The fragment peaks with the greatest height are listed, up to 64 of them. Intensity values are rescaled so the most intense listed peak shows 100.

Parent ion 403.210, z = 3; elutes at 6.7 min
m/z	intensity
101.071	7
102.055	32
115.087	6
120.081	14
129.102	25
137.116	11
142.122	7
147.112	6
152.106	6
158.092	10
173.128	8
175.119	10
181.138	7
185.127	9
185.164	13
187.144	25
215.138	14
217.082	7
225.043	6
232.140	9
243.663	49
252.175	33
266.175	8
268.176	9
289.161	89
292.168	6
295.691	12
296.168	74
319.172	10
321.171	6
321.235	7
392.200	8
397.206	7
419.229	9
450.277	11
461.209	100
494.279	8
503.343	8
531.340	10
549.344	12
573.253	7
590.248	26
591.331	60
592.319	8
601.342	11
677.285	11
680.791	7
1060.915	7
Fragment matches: 175.119 is y1, 232.140 is y2, 289.161 is y3, 461.209 is y5, 590.248 is y6, 677.285 is y7, 531.340 is b4, 266.175 is b4++, 158.092 is y1-NH3, 268.176 is b2-NH3, 601.342 is b5-NH3, 503.343 is a4, 397.206 is prec-H2O+++, 102.055 is Imm-E, 120.081 is Imm-F
Candidate peptides:
#1 KRFVSEGDGGR: secure
PTMs: none; Chemical formula: C50H82N18O17

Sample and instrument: Species sampled: Homo sapiens. Conditions of this sample: extract: whole proteome; method: triplex SILAC (light/medium/heavy), basic reversed-phase fractionation, Q Exactive; silac mix: light lenalidomide 1 uM, medium lenalidomide 10 uM, heavy DMSO; fraction: 09. The proteins underwent trypsin digestion. Fragment ions were generated by HCD.